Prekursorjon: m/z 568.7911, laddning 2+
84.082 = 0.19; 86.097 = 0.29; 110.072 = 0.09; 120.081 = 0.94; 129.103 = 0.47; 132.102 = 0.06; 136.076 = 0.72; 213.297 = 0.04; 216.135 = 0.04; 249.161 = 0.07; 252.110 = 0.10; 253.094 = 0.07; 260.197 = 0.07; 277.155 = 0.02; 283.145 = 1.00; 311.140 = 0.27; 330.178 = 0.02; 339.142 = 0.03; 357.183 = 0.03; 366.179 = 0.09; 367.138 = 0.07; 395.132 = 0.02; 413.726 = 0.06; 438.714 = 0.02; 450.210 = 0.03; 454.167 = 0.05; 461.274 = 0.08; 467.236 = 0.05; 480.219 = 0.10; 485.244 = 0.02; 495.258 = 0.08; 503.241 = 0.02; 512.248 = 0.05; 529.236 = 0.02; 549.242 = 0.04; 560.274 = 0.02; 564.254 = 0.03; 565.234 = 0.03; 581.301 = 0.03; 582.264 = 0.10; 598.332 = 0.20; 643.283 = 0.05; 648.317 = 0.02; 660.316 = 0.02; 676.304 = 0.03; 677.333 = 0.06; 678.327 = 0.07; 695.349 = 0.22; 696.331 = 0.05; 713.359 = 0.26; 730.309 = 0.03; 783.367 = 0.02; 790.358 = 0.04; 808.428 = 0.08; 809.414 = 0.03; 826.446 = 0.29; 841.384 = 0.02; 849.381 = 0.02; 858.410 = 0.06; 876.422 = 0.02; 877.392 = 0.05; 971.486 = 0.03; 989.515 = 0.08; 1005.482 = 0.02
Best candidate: FYIDHNSKI [secure]
Precursor mass error: +1.3 ppm; Matched intensity: 83%; Bond coverage: 8 of 8; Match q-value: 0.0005; Protein: E3 ubiquitin-protein ligase NEDD4-like (NEDD4L, Q96PU5); Location: 565-573; Species: Homo sapiens; Neutral mass: 1135.568 Da
Fragment ions:
ion	m/z
imm K-NH3	84.082
imm L/I	86.097
imm H	110.072
imm F	120.081
y1	132.102
imm Y	136.076
internal SK	216.135
internal YI-CO	249.161
internal HN	252.110
internal DH	253.094
y2	260.197
internal YI	277.155
a2	283.145
b2	311.140
internal NSK	330.178
internal HNS	339.142
y6^2	357.183
internal IDH	366.179
internal DHN	367.138
y7^2	413.726
internal DHNS	454.167
y4	461.274
internal HNSK	467.236
internal IDHN	480.219
y8^2	495.258
b8^2	503.241
precursor-NH3^2	560.274
y5-NH3	581.301
y5	598.332
a5	648.317
b5	676.304
y6-H2O	695.349
y6-NH3	696.331
y6	713.359
b6	790.358
y7-H2O	808.428
y7-NH3	809.414
y7	826.446
b7	877.392
y8-H2O	971.486
y8	989.515
b8	1005.482

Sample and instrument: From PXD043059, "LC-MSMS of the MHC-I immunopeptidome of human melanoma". This one is from Homo sapiens. Measurement was carried out with no protease digestion. MS/MS acquired on orbitrap.